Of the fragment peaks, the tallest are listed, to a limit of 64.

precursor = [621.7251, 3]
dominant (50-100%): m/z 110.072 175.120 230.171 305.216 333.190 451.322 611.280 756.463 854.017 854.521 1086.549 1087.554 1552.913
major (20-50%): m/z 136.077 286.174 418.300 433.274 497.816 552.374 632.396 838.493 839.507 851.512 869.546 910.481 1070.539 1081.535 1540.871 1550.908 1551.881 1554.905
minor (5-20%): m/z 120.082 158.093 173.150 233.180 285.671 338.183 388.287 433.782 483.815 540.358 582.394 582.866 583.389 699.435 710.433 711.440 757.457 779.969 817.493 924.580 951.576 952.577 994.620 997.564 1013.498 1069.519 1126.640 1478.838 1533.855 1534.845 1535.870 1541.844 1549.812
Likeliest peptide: [+304.2071]-K[+304.2071]EQIGFTK[+304.2071]
Probability: 99%
Calculated monoisotopic mass: 1862.1447 Da; Precursor mass error: +4.7 ppm; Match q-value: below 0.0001; Protein: Oligophrenin-1 (Ophn1, Q99J31); Protein positions: 121-128; Species: Mus musculus; Measured neutral mass: 1862.153 Da; Stretches of unproven order: none
Fragment matches: [(120.082, "F immonium"), (305.216, "whole tag"), (433.782, "b2++"), (451.322, "y1"), (497.816, "b3++"), (552.374, "y2"), (582.866, "b5++"), (699.435, "y3"), (756.463, "y4"), (869.546, "y5"), (994.620, "b3"), (1126.640, "y7")]
Further peaks fit a co-eluting peptide: [+304.2071]-LVDYDSAR, charge 2, m/z 621.84; its peaks: y1 175.120, y3 333.190, y5 611.280, b3 632.396, b5 910.481

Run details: The sample was prepared from Mus musculus. Recorded for this sample: material: medial prefrontal cortex. Proteolytic enzyme: trypsin. Data were collected on Orbitrap Fusion Lumos.